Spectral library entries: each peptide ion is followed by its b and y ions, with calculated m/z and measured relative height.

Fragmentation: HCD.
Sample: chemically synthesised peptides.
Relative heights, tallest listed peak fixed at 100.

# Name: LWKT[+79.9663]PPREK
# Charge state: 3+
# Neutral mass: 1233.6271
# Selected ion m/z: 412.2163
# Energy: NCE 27
m/z (Th);abundance;ion
147.113;20;y1
300.171;30;b2
313.685;81;y5^2+
428.266;7;b3
468.239;91;y7^2+
529.309;25;y4
544.768;6;b8^2+
561.279;100;y8^2+
807.376;10;y6

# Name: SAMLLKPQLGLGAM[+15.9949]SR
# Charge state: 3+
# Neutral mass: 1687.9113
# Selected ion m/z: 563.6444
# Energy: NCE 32
m/z (Th);abundance;ion
159.076;47;b2
175.119;10;y1
240.615;2;y4^2+
262.151;5;y2
269.126;3;y5^2+
290.117;47;b3
325.668;7;y6^2+
403.201;18;b4
409.186;7;y3
480.223;13;y4
516.285;8;b5
523.277;84;y10^2+
537.245;80;y5
587.324;67;y11^2+
643.866;54;y12^2+
650.329;19;y6
700.408;68;y13^2+
707.350;60;y7
714.391;10;b14^2+
765.928;58;y14^2+
801.447;4;y15^2+
820.435;24;y8
869.491;10;b8
948.493;7;y9
1039.597;12;b10
1045.546;100;y10
1173.641;2;y11

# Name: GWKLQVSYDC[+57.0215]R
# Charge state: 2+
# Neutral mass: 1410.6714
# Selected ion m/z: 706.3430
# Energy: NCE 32
m/z (Th);abundance;ion
175.119;11;y1
244.108;22;b2
335.150;88;y2
372.203;7;b3
450.177;6;y3
485.287;35;b4
584.793;37;y9^2+
613.240;9;y4
677.832;1;y10^2+
700.272;56;y5
712.414;8;b6
799.340;53;y6
927.399;86;y7
1040.483;100;y8
1168.578;17;y9

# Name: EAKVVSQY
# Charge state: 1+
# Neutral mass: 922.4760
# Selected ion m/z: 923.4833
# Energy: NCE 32
m/z (Th);abundance;ion
310.140;7;y2
329.182;35;b3
397.172;5;y3
428.250;100;b4
527.319;46;b5
614.351;13;b6
723.404;7;y6
742.409;12;b7

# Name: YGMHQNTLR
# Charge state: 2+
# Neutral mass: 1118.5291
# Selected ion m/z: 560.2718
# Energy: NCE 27
m/z (Th);abundance;ion
175.119;18;y1
221.092;11;b2
288.203;5;y2
352.133;2;b3
384.709;100;y6^2+
389.251;6;y3
450.229;42;y7^2+
478.740;67;y8^2+
489.191;15;b4
503.294;24;y4
617.250;11;b5
631.352;62;y5
731.293;4;b6
768.411;39;y6
832.341;4;b7
899.452;7;y7
945.425;9;b8
956.473;7;y8

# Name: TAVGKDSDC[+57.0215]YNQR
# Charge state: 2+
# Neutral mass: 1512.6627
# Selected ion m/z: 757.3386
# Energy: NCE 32
m/z (Th);abundance;ion
173.092;60;b2
175.119;6;y1
272.160;10;b3
303.178;4;y2
329.182;4;b4
417.220;9;y3
572.304;7;b6
580.284;8;y4
593.251;20;y9^2+
621.762;68;y10^2+
671.296;59;y11^2+
706.815;13;y12^2+
740.314;44;y5
774.363;5;b8
855.341;16;y6
934.393;3;b9
942.373;51;y7
1057.400;100;y8
1185.495;16;y9
1242.517;68;y10
1341.585;12;y11

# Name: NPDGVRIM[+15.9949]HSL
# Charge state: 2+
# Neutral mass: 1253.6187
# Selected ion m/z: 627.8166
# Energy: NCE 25
m/z (Th);abundance;ion
132.102;5;y1
212.103;15;b2
219.134;20;y2
327.130;15;b3
356.193;23;y3
450.224;7;b8^2+
464.755;27;y8^2+
503.228;9;y4
518.753;54;b9^2+
522.269;24;y9^2+
562.269;100;b10^2+
570.795;64;y10^2+
639.321;11;b6
772.413;8;y6
899.440;32;b8
928.503;36;y8
1036.499;13;b9
1043.530;11;y9